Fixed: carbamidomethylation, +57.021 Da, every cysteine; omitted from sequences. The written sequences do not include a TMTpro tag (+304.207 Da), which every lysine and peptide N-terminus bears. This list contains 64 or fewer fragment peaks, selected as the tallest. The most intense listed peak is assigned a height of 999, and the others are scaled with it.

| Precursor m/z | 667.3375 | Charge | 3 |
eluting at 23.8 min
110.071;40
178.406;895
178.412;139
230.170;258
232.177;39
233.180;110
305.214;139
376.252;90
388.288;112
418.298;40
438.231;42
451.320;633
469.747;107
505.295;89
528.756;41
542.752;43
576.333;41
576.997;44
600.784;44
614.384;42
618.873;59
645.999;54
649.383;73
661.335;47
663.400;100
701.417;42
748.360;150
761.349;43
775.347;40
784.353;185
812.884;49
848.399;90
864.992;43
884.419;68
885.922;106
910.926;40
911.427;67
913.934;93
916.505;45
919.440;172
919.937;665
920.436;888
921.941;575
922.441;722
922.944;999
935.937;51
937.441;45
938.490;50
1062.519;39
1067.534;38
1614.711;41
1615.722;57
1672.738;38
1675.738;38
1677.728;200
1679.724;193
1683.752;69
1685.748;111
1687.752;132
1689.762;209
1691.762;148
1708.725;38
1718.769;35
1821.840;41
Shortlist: no peptide assigned
Precursor neutral mass: 1998.991 Da

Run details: The sample was prepared from Homo sapiens. The enzyme used for digestion was trypsin. Data were collected with HCD fragmentation on Orbitrap Fusion Lumos.